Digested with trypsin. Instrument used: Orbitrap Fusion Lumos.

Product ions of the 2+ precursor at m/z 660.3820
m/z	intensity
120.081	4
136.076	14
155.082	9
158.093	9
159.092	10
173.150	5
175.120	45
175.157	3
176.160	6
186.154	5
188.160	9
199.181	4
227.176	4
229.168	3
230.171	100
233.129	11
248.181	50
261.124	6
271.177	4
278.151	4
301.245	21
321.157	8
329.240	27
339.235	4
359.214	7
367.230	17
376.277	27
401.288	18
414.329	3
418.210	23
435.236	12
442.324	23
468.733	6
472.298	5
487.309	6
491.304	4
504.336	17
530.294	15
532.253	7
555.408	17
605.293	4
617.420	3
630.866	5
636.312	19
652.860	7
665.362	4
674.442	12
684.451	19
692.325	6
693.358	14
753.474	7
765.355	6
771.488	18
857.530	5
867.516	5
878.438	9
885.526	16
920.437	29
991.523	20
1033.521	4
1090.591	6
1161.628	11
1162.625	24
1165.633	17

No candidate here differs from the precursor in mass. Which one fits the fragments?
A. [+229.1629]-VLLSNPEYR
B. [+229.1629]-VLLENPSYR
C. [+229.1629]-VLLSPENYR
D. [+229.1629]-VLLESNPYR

Option D. How many b and y ions match? 7 for A, 9 for B, 7 for C and 12 for D.

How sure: 0.99
Assignments: Imm-Y 136.08, y1-NH3 158.09, y1 175.12, intact tag 230.17, a1 301.25, y2-NH3 321.16, b1 329.24, a2 414.33, y3-NH3 418.21, y3 435.24, b2 442.32, y4-NH3 532.25, b3 555.41, y5 636.31, b4 684.45, b5-H2O 753.47, y6 765.36, b5 771.49, a6 857.53, b6-H2O 867.52, y7 878.44, b6 885.53, y8 991.52